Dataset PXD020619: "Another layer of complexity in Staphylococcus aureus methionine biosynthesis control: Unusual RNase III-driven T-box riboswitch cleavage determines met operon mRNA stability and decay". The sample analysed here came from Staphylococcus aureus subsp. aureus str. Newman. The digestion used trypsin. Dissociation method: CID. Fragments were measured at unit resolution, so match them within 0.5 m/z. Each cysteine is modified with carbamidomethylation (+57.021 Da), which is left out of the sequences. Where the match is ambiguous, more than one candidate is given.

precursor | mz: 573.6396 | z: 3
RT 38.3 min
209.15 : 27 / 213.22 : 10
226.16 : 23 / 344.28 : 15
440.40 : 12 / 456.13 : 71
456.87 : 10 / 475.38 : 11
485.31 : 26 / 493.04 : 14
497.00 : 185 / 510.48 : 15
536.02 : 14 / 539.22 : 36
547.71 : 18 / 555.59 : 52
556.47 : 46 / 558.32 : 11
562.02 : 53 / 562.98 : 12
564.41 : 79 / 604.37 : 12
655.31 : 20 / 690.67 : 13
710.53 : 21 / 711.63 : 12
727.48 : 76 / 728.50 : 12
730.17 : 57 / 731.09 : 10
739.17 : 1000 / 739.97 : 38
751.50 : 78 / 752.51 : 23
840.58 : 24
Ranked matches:
1) NKPANSDIKFEVTQK	almost certain
Modifications: none
Chemical formula: C75H123N21O25
Calculated monoisotopic mass: 1717.8999 Da
Precursor error: -1.7 ppm
Intensity explained: 69%
Bonds covered: 4 of 14
Observed mass: 1717.897 Da
Stretches of unproven order: N1-K2, P3-D7, F10-K15
Ion assignments:
209.15 : 27 none / 213.22 : 10 none
226.16 : 23 b2-NH3 / 344.28 : 15 none
440.40 : 12 none / 456.13 : 71 none
456.87 : 10 none / 475.38 : 11 none
485.31 : 26 none / 493.04 : 14 none
497.00 : 185 y8++ / 510.48 : 15 none
536.02 : 14 none / 539.22 : 36 none
547.71 : 18 none / 555.59 : 52 none
556.47 : 46 none / 558.32 : 11 none
562.02 : 53 none / 562.98 : 12 none
564.41 : 79 none / 604.37 : 12 none
655.31 : 20 none / 690.67 : 13 none
710.53 : 21 none / 711.63 : 12 none
727.48 : 76 b7 / 728.50 : 12 b7 iso1
730.17 : 57 y13-H2O++ / 731.09 : 10 none
739.17 : 1000 y13++ / 739.97 : 38 none
751.50 : 78 y6 / 752.51 : 23 y6 iso1
840.58 : 24 b8